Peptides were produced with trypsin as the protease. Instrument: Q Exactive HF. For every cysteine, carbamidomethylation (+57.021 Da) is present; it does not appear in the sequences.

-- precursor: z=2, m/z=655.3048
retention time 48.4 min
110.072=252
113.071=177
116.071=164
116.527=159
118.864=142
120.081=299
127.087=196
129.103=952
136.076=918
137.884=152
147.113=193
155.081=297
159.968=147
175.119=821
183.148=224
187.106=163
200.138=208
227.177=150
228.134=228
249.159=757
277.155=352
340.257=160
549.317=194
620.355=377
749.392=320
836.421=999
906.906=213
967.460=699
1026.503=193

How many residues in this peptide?
Length: 12 residues.

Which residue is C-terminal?
That is arginine (R).

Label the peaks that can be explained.
175.119 y1
549.317 y4
620.355 y5
749.392 y6
836.421 y7
967.460 y8
120.081 imm F

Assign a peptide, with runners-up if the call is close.
GMGPMSEAVQFR
Reliability: 99%
Runners-up: none close

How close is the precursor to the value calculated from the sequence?
From the calculated m/z, 655.3050, an error of -0.3 ppm follows.

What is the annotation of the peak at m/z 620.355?
m/z 620.355 is labelled y5, which refers to the last 5 residues (AVQFR), charge 1+.